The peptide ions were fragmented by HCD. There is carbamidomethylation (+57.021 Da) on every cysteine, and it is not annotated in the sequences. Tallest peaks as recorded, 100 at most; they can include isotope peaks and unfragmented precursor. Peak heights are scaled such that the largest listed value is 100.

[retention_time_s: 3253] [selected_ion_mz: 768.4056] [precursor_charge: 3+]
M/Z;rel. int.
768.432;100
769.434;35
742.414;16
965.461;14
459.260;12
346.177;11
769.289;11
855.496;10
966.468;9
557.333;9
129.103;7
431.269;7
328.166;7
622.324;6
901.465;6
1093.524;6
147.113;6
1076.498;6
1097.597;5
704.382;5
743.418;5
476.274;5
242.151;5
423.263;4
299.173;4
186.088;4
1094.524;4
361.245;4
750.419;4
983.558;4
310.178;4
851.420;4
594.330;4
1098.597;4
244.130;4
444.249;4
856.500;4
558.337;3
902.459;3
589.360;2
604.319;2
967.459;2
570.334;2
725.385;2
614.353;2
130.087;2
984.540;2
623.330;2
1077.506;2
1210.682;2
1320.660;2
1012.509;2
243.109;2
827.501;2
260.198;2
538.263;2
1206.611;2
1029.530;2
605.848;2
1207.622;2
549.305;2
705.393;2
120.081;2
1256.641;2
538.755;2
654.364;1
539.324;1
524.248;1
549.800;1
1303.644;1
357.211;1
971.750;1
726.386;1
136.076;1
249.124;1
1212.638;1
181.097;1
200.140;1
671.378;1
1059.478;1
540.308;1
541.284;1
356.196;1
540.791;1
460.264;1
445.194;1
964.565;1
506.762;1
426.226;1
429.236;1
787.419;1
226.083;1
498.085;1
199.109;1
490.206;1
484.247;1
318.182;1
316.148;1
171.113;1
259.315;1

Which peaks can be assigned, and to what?
147.113 y1 | 260.198 y2 | 361.245 y3 | 476.274 y4 | 589.360 y5 | 704.382 y6 | 851.420 y7 | 965.461 y8 | 1093.524 y9 | 1206.611 y10 | 1320.660 y11 | 244.130 b2 | 444.249 b4 | 557.333 b5 | 614.353 b6 | 742.414 b7 | 855.496 b8 | 983.558 b9 | 1097.597 b10 | 549.305 b10^2 | 1210.682 b11 | 605.848 b11^2 | 129.103 y1-H2O | 130.087 y1-NH3 | 787.419 y7-CH4SO | 901.465 y8-CH4SO | 1029.530 y9-CH4SO | 1076.498 y9-NH3 | 538.263 y9-H2O^2 | 538.755 y9-NH3^2 | 539.324 b5-H2O | 540.308 b5-NH3 | 725.385 b7-NH3 | 540.791 b10-NH3^2 | 827.501 a8 | 171.113 internal-LG | 186.088 internal-GQ | 242.151 internal-QI | 243.109 internal-QN | 299.173 internal-LGQ | 356.196 internal-IQN | 429.236 internal-DSIL | 445.194 internal-DLDT | 558.337 b5 M+1 | 726.386 b7-NH3 M+1 | 743.418 b7 M+1 | 856.500 b8 M+1 | 966.468 y8 M+1 | 1077.506 y9-NH3 M+1 | 1094.524 y9 M+1 | 1098.597 b10 M+1 | 1207.622 y10 M+1

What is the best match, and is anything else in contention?
KDSILGQIQNLQNM[Oxidation]DLDTIK, secure